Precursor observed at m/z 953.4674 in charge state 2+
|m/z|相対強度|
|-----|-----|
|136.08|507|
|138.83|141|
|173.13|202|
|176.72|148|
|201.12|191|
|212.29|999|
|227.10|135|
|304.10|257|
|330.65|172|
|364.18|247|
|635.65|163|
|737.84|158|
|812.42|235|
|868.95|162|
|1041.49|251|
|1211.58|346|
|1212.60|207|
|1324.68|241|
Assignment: SLYSMIK[Acetyl]NDTSGEYKK (confidence 90%)
Elemental formula: C83H132N20O29S
Calculated monoisotopic mass: 1904.9190 Da
Explained intensity: 47%
Backbone bonds with an ion: 6 of 15
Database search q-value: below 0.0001
Measured neutral mass: 1904.920 Da
What each peak is:
136.08: immonium Y
173.13: a2
201.12: b2
364.18: b3
812.42: y7
1041.49: y9
1211.58: y10
1324.68: y11

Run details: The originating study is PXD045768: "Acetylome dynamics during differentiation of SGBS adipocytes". The sample was sourced from Homo sapiens. Peptides were generated by digestion with trypsin. The measurements were made on Q Exactive HF.